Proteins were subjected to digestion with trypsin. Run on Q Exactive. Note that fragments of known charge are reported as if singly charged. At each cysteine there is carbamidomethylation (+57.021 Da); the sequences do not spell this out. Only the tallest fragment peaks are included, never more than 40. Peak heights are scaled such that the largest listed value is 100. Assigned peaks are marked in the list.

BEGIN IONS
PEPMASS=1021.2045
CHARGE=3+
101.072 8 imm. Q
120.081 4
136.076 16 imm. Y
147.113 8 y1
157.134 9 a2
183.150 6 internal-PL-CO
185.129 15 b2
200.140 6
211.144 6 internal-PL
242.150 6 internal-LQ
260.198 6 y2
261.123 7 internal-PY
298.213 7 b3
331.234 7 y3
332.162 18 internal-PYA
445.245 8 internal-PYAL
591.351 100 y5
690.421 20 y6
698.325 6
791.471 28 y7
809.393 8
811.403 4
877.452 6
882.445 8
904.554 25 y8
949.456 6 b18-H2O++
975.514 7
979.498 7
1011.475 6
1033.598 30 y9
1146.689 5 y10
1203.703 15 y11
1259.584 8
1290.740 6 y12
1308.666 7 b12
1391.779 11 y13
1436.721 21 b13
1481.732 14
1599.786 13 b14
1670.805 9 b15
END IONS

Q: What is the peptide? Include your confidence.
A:
* ALLQDSPLHTTMQYATSGLELTVPYALK 0.99

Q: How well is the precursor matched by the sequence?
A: Referenced to the computed m/z of 1021.2020, the error is +2.4 ppm.

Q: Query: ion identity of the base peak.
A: For m/z 591.351, the assignment is y5: the last 5 residues (PYALK), charge 1+.

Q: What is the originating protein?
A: fumarate reductase (NADH) (Tb05.28F8.460, Q57W38), residues 28 to 55.

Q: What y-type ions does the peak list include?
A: y1, y2, y3, y5, y6, y7, y8, y9, y10, y11, y12 and y13.